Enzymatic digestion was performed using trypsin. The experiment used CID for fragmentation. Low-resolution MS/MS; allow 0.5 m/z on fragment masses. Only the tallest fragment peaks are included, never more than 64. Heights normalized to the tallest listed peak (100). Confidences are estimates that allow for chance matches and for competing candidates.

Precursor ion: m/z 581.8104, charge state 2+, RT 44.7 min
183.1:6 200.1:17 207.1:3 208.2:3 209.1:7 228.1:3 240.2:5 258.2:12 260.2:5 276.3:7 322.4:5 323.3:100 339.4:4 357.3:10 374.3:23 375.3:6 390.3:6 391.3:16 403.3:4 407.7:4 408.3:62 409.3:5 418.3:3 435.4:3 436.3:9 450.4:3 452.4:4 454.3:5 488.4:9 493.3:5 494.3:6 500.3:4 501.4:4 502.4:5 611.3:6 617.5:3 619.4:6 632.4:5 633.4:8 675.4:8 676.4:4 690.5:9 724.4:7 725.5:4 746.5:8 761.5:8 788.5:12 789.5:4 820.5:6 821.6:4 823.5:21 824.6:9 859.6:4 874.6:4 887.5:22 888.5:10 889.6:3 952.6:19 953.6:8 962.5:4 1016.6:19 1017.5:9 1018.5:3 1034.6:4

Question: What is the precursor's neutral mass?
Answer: It comes to 1161.606 Da, via (m/z − 1.00728) × 2.

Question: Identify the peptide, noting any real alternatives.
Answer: M(ox)LREELVEK
Probability correct: 99%

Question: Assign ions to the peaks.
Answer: 258.2 (y2-H2O); 276.3 (y2); 357.3 (y3-H2O); 375.3 (y3); 488.4 (y4); 617.5 (y5); 675.4 (b5); 676.4 (b5 isotope); 746.5 (y6); 788.5 (b6); 789.5 (b6 isotope); 859.6 (a7); 887.5 (b7); 888.5 (b7 isotope); 1016.6 (b8); 1017.5 (b8 isotope)

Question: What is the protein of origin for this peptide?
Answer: Phosphoenolpyruvate synthase (ppsA, Q6MIK2, Bdellovibrio bacteriovorus), residues 232 to 240.